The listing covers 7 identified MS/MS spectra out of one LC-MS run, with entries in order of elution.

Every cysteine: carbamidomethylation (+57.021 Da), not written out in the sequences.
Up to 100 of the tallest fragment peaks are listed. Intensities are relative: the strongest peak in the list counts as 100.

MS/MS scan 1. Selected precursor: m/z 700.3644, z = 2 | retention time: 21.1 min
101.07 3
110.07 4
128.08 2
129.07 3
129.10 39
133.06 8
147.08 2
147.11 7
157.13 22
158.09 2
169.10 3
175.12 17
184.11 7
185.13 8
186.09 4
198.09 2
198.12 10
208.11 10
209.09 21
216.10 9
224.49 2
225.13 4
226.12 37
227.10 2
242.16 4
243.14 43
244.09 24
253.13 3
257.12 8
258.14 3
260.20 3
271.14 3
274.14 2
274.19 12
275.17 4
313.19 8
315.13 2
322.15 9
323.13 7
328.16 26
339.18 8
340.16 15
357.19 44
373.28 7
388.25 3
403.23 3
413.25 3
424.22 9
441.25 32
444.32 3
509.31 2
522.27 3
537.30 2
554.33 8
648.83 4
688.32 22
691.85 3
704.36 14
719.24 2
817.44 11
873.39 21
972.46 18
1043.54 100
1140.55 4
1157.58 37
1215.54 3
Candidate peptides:
1. NKNPEITAEEVR (99%)
Modifications: none | Error: +2.8 ppm | Protein: Uncharacterized protein (MXAN_6698, Q1CXQ8) | Protein positions: 120-131 | Protein's organism: Myxococcus xanthus
Ion assignments: 158.09 (y1-NH3), 175.12 (y1), 209.09 (internal-PE-H2O), 225.13 (b2-H2O), 226.12 (b2-NH3), 227.10 (internal-PE), 243.14 (b2), 274.19 (y2), 339.18 (b3-H2O), 340.16 (b3-NH3), 357.19 (b3), 403.23 (y3), 522.27 (y9^2), 691.85 (p-NH3^2), 704.36 (y6), 817.44 (y7), 1043.54 (y9), 1140.55 (y10-NH3), 1157.58 (y10)
Probably mixed in: ALDQVGQPEEADK [z=2] - 147.11 (y1), 185.13 (b2), 688.32 (y6), 873.39 (y8), 972.46 (y9), 1215.54 (y11)

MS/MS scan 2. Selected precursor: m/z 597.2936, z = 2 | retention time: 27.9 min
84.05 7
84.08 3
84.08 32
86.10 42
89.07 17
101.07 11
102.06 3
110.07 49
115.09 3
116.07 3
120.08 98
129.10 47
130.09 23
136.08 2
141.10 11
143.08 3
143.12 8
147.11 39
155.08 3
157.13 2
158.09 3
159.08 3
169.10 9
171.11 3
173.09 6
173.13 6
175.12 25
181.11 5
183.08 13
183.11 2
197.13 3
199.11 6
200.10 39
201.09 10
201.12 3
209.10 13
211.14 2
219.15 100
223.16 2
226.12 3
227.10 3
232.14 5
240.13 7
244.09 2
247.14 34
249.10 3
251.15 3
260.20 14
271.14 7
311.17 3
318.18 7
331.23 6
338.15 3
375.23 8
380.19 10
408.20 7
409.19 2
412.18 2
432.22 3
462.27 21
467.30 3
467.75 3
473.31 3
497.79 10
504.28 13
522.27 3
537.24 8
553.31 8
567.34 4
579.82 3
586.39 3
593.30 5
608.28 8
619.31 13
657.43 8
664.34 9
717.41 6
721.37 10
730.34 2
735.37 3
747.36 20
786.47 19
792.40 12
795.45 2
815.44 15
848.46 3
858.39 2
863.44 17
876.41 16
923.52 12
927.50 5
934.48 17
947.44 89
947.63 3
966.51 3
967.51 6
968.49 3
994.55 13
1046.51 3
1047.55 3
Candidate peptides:
1. FVAEQDESLR (99%)
Modifications: none | Error: +0.2 ppm | Protein: Helicase HerA central domain-containing protein (MXAN_1591, Q1DBY0) | Protein positions: 922-931 | Protein's organism: Myxococcus xanthus
Ion assignments: 84.05 (Imm-E-H2O), 86.10 (Imm-L/I), 101.07 (Imm-Q), 102.06 (Imm-E), 120.08 (Imm-F), 158.09 (y1-NH3), 175.12 (y1), 219.15 (a2), 247.14 (b2), 318.18 (b3), 375.23 (y3), 504.28 (y4), 619.31 (y5), 730.34 (y6-NH3), 747.36 (y6), 858.39 (y7-H2O), 876.41 (y7), 947.44 (y8), 1046.51 (y9)

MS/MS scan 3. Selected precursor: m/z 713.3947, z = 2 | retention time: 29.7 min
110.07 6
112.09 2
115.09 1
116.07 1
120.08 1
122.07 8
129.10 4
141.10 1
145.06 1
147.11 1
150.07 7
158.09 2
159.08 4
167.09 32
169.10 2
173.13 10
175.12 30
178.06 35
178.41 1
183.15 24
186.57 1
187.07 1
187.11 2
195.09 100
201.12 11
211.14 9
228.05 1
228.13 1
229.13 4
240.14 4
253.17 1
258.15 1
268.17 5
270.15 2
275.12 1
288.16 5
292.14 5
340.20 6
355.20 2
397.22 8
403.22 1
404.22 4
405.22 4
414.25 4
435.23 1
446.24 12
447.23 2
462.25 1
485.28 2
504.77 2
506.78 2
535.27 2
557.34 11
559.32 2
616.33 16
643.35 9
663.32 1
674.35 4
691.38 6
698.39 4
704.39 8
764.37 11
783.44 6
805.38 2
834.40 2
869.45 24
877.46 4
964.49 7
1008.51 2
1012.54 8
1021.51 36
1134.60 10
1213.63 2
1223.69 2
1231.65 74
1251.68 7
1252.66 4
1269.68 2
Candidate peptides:
1. SLSLRPEGTAPAAR (99%)
Modifications: none | Error: +0.9 ppm | Protein: Histidine--tRNA ligase (hisS, Q1D613) | Protein positions: 77-90 | Protein's organism: Myxococcus xanthus
Ion assignments: 112.09 (Imm-R-NH3), 158.09 (y1-NH3), 173.13 (a2), 175.12 (y1), 201.12 (b2), 229.13 (y2-NH3), 240.14 (internal-APA), 270.15 (b3-H2O), 288.16 (b3), 397.22 (y4-NH3), 414.25 (y4), 435.23 (y9^2), 462.25 (b9-H2O^2), 485.28 (y5), 504.77 (y10-NH3^2), 506.78 (b10^2), 557.34 (b5), 643.35 (y7), 704.39 (p-H2O^2), 783.44 (b7), 869.45 (y9), 1012.54 (b10)
Probably mixed in: GHPIGSLTQMGTAR [z=2] - 195.09 (b2), 292.14 (b3), 404.22 (y4), 405.22 (b4), 535.27 (y5), 663.32 (y6), 764.37 (y7), 877.46 (y8), 964.49 (y9), 1021.51 (y10), 1134.60 (y11), 1231.65 (y12)

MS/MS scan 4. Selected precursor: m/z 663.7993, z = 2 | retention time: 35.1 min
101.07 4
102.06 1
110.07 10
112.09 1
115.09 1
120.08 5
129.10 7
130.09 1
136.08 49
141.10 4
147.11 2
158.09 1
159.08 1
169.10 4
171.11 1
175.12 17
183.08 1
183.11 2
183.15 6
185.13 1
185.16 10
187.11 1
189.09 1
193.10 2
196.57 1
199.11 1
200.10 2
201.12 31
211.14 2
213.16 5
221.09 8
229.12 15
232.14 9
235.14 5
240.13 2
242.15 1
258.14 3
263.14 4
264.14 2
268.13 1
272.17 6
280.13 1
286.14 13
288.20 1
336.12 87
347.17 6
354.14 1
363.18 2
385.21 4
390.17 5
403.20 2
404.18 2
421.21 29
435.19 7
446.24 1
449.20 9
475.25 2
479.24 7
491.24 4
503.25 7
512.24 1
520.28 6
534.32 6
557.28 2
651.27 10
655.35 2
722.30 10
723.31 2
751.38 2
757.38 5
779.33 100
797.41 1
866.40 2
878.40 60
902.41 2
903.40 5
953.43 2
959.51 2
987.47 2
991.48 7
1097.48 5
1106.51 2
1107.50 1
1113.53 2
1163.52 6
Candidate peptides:
1. YGDIVGACQGMR (99%)
Modifications: only the fixed ones | Error: -1.2 ppm | Protein: Sigma-54 dependent transcriptional regulator, Fis family (MXAN_4020, Q1D574) | Protein positions: 311-322 | Protein's organism: Myxococcus xanthus
Ion assignments: 101.07 (Imm-Q), 112.09 (Imm-R-NH3), 136.08 (Imm-Y), 158.09 (y1-NH3), 175.12 (y1), 185.16 (internal-IV-CO), 193.10 (a2), 201.12 (internal-DI-CO), 213.16 (internal-IV), 221.09 (b2), 229.12 (internal-DI), 286.14 (internal-GDI), 336.12 (b3), 363.18 (y3), 385.21 (internal-GDIV), 390.17 (y7^2), 421.21 (a4), 449.20 (b4), 491.24 (y4), 651.27 (y5), 722.30 (y6), 779.33 (y7), 878.40 (y8), 991.48 (y9), 1106.51 (y10), 1163.52 (y11)

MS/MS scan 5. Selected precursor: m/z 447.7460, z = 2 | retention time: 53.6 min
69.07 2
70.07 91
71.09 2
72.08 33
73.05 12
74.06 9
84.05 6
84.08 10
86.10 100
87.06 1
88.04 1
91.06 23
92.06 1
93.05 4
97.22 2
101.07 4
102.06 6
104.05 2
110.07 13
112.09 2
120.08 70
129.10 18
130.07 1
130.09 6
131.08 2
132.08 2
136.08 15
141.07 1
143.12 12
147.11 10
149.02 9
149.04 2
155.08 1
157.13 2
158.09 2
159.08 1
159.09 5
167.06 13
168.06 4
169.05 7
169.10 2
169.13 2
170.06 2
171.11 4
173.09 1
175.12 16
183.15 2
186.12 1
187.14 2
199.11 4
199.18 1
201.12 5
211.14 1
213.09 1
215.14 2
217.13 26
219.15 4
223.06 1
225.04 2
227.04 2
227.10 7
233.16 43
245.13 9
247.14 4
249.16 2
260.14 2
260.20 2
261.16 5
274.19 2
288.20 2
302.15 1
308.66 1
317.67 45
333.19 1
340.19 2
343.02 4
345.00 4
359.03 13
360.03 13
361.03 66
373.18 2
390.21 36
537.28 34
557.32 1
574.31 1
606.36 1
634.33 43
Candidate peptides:
1. FLPFGTGR (99%)
Modifications: none | Error: +1.7 ppm | Protein: Conserved domain protein (MXAN_1193, Q1DD21) | Protein positions: 1097-1104 | Protein's organism: Myxococcus xanthus
Ion assignments: 70.07 (Imm-P), 74.06 (Imm-T), 86.10 (Imm-L/I), 112.09 (Imm-R-NH3), 120.08 (Imm-F), 131.08 (internal-GT-CO), 141.07 (internal-GT-H2O), 158.09 (y1-NH3), 159.08 (internal-GT), 175.12 (y1), 183.15 (internal-LP-CO), 211.14 (internal-LP), 217.13 (internal-PF-CO), 233.16 (a2), 245.13 (internal-PF), 260.14 (y5-H2O^2), 261.16 (b2), 302.15 (internal-PFG), 308.66 (y6-H2O^2), 317.67 (y6^2), 333.19 (y3), 373.18 (y4-NH3), 390.21 (y4), 537.28 (y5), 634.33 (y6)

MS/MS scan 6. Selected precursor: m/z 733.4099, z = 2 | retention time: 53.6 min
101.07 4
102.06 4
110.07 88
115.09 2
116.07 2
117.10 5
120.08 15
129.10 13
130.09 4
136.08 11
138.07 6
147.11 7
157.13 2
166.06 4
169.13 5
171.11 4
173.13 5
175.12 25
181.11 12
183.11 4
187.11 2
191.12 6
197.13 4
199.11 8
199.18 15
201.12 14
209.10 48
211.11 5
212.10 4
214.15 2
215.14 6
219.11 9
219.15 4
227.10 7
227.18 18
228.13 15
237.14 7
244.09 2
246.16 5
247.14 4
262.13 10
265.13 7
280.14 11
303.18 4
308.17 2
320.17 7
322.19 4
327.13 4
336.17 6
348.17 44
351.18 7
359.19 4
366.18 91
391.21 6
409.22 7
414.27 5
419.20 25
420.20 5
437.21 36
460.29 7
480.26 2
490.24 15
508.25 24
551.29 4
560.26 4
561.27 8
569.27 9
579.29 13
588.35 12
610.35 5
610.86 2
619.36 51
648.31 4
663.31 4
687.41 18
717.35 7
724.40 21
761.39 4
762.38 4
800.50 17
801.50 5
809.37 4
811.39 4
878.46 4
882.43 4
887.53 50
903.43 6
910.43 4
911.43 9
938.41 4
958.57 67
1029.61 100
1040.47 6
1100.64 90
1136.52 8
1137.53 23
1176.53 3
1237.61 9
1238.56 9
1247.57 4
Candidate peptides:
1. EVHAAASLVQTLAR (99%)
Modifications: none | Error: +0.3 ppm | Protein: Polyketide synthase type I (MXAN_4300, Q1D4E8) | Protein positions: 928-941 | Protein's organism: Myxococcus xanthus
Ion assignments: 101.07 (Imm-Q), 102.06 (a1), 110.07 (Imm-H), 175.12 (y1), 181.11 (internal-HA-CO), 197.13 (internal-TL-H2O), 201.12 (a2), 209.10 (internal-HA), 211.11 (b2-H2O), 215.14 (internal-TL), 228.13 (internal-VQ), 237.14 (internal-VH), 246.16 (y2), 280.14 (internal-HAA), 308.17 (internal-VHA), 348.17 (b3-H2O), 351.18 (internal-HAAA), 366.18 (b3), 419.20 (b4-H2O), 437.21 (b4), 460.29 (y4), 480.26 (a5), 490.24 (b5-H2O), 508.25 (b5), 551.29 (a6), 579.29 (b6), 588.35 (y5), 610.35 (y12-H2O^2), 619.36 (y12^2), 648.31 (b7-H2O), 687.41 (y6), 724.40 (p-H2O^2), 761.39 (b8-H2O), 800.50 (y7), 887.53 (y8), 958.57 (y9), 1029.61 (y10), 1100.64 (y11)

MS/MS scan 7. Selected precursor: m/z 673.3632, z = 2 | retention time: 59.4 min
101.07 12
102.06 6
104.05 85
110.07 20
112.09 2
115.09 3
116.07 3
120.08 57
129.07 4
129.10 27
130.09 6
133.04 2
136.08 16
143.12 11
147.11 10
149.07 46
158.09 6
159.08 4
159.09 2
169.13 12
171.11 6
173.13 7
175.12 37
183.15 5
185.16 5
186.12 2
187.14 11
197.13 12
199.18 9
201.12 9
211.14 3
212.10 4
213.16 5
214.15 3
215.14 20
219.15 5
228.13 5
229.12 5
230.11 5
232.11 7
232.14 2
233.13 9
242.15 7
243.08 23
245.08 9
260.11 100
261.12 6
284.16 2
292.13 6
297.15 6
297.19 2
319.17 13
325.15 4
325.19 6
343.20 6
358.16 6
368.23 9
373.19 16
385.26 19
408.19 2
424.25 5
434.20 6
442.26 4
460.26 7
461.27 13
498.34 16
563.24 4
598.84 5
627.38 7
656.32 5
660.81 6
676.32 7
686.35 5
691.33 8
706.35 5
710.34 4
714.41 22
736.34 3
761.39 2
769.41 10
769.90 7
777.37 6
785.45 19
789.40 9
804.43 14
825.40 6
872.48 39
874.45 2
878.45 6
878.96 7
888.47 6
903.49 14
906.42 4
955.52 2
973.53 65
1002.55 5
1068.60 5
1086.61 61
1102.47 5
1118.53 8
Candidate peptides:
1. MQLTSASELPLR (99%)
Modifications: none | Error: +3.5 ppm | Protein: Acetyltransferase, GNAT family (MXAN_2615, Q1D939) | Protein positions: 1-12 | Protein's organism: Myxococcus xanthus
Ion assignments: 101.07 (Imm-Q), 102.06 (Imm-E), 104.05 (Imm-M), 112.09 (Imm-R-NH3), 158.09 (y1-NH3), 159.08 (internal-SA), 175.12 (y1), 183.15 (internal-LP-CO), 187.14 (internal-LT-CO), 197.13 (internal-LT-H2O), 211.14 (internal-LP), 214.15 (internal-QL-CO), 215.14 (internal-LT), 232.11 (a2), 242.15 (internal-QL), 243.08 (b2-NH3), 260.11 (b2), 368.23 (y3-NH3), 373.19 (b3), 385.26 (y3), 498.34 (y4), 598.84 (y11-H2O^2), 627.38 (y5), 714.41 (y6), 785.45 (y7), 872.48 (y8), 955.52 (y9-H2O), 973.53 (y9), 1068.60 (y10-H2O), 1086.61 (y10)
Probably mixed in: AGTLVVISSVAGDR [z=2] - 129.07 (b2), 230.11 (b3), 343.20 (b4), 442.26 (b5), 691.33 (y7), 903.49 (y9)

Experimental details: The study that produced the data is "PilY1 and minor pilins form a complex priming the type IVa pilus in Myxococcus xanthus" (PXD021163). The origin of the sample is Myxococcus xanthus DK 1622. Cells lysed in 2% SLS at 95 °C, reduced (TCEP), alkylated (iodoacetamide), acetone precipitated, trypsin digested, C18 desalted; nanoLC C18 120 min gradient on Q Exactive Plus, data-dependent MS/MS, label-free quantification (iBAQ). Sample conditions: strain: DK1622 derivative. enzyme=trypsin.